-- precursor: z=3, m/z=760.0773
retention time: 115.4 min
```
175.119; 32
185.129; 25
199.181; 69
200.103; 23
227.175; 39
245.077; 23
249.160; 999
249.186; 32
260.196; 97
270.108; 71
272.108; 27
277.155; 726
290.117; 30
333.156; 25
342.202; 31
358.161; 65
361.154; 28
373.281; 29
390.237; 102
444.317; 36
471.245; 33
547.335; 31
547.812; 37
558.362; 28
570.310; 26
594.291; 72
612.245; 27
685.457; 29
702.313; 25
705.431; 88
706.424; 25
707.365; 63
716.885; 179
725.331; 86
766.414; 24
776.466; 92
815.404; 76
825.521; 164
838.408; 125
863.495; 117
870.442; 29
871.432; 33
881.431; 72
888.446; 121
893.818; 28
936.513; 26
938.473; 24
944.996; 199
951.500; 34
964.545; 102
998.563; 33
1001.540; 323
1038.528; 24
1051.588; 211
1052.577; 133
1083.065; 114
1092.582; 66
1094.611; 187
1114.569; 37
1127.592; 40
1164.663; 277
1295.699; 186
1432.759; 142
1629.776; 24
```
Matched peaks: 260.20 (y2 +LK) | 373.28 (y3 +L) | 444.32 (y4 +A) | 558.36 (y5 +N) | 705.43 (y6 +F) | 776.47 (y7 +A) | 863.50 (y8 +S) | 964.55 (y9 +T) | 1051.59 (y10 +S) | 1164.66 (y11 +L) | 1295.70 (y12 +M) | 1432.76 (y13 +H) | 716.89 (y13^2) | 766.41 (y14^2 +V) | 888.45 (y16^2 +DE) | 945.00 (y17^2 +I) | 1001.54 (y18^2 +I) | 1083.07 (y19^2 +Y) | 277.16 (b2 +IY) | 390.24 (b3 +I) | 1114.57 (b9) | 249.16 (a2) | 185.13 (internal AL) | 199.18 (internal II-28) | 227.18 (internal II) | 245.08 (internal DE) | 333.16 (internal AFN) | 342.20 (internal IID) | 358.16 (internal IDE) | 471.25 (internal IIDE)
Assignment: IYIIDEVHMLSTSAFNALLK
Assignment confidence: 0.99
PTMs: none | Precursor mass error: +1.0 ppm | Source protein: DNA polymerase III subunit gamma/tau (dnaX, A1B872) | Residues: 132-151

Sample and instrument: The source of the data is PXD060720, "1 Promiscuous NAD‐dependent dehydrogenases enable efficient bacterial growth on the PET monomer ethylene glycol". Taxonomy: Paracoccus denitrificans SD1. The study asks which enzymes let Paracoccus denitrificans grow on the PET monomer ethylene glycol. Label-free whole-cell proteomics compared cells grown on ethylene glycol with cells grown on glyoxylate, and also profiled laboratory-evolved strains grown on ethylene glycol. Sample details: material: cells. For digestion, trypsin was used. Spectra were acquired by HCD fragmentation; the instrument was Orbitrap Exploris 480.